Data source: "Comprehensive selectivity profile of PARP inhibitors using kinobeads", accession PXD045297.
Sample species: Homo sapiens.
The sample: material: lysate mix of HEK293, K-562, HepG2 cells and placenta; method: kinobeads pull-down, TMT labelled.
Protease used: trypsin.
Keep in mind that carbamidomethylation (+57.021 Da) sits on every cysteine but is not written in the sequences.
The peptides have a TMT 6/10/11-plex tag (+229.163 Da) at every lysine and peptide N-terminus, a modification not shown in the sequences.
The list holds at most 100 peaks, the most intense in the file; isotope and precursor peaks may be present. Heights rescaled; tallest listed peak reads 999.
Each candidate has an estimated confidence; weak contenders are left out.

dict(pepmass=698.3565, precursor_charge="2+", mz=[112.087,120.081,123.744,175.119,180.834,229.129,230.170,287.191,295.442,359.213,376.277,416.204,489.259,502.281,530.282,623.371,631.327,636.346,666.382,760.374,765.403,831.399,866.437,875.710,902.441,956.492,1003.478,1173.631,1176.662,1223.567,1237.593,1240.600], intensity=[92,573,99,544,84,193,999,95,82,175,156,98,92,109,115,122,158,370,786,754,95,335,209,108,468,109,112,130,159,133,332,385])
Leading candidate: GNETEAATFAR
Probability correct: 0.99
Modified residues: only the fixed ones
Bond coverage: 8 of 10
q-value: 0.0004
Precursor neutral mass: 1394.698 Da
Order not fixed by the main ion series: N2-E3, F9-A10
Identified fragments: 112.087 (immonium R-NH3), 120.081 (immonium F), 175.119 (y1), 229.129 (y2-NH3), 230.170 (intact tag), 287.191 (b1), 502.281 (a3), 530.282 (b3), 631.327 (b4), 636.346 (y6), 760.374 (b5), 831.399 (b6), 866.437 (y8), 902.441 (b7), 1003.478 (b8)